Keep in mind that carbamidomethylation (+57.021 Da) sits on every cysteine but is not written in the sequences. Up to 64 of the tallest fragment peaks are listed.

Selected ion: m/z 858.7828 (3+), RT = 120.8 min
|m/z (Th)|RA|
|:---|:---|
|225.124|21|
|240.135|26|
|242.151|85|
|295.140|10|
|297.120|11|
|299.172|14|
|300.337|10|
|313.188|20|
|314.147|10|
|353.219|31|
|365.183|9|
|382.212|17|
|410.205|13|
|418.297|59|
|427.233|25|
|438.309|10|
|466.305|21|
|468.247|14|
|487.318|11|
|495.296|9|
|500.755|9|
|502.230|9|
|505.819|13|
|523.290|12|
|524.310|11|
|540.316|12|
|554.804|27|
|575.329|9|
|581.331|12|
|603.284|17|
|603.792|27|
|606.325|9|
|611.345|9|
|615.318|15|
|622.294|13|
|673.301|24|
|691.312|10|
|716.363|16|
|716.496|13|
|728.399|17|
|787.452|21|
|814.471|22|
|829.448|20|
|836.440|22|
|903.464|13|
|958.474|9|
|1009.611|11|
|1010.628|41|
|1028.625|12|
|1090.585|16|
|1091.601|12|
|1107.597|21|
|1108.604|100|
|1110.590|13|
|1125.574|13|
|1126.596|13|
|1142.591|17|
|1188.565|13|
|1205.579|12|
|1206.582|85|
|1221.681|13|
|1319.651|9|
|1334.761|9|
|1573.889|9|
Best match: LQANLTFDPAALLPGAS(ph)PK(+4)S(ph)PGLK(+4)
Est. probability: 90%
Molecular formula: C110H174[2H]8N28O38P2
Precursor error: +4.6 ppm
Explained intensity: 64%
From protein: CapZ-interacting protein (RCSD1, Q6JBY9)
Position in protein: 89-112
Neutral mass: 2573.327 Da
Residues whose order the peaks leave open: L1-Q2, T6-D8, P9-A11, P14-S17, P18-S20, P21-K24
Fragment assignments:
225.124,b2-NH3
240.135,internal-PAA
242.151,b2
299.172,internal-ANL
313.188,b3
314.147,internal-QAN
353.219,internal-PAAL
410.205,b4-NH3
418.297,y4
427.233,b4
466.305,internal-PAALL
487.318,y5-H3PO4
523.290,b5-NH3
540.316,b5
554.804,y11-H3PO4++
603.792,y11++
611.345,y12-H3PO4++
622.294,internal-PGAS(ph)PK(+4)
716.496,y7-H3PO4
787.452,y16-H3PO4++
814.471,y7
836.440,y16++
903.464,b8
1108.604,y11-H3PO4
1125.574,b11-NH3
1142.591,b11
1188.565,y11-H2O
1206.582,y11
1221.681,y12-H3PO4
1334.761,y13-H3PO4
1573.889,y16-H3PO4

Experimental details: Derived from Homo sapiens. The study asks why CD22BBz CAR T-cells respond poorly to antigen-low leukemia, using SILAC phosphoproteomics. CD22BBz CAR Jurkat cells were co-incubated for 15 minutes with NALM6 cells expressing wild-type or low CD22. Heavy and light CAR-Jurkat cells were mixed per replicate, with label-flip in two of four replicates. Recorded for this sample: strain: Jurkat (CD22BBz CAR clone) co-incubated with NALM6; material: cells; time: 15 min co-incubation; extract: phosphopeptides (TiO2 and Fe-NTA enrichment); fraction: high pH fraction 11. The digestion used trypsin. Instrument: Q Exactive HF-X (fragmentation by HCD).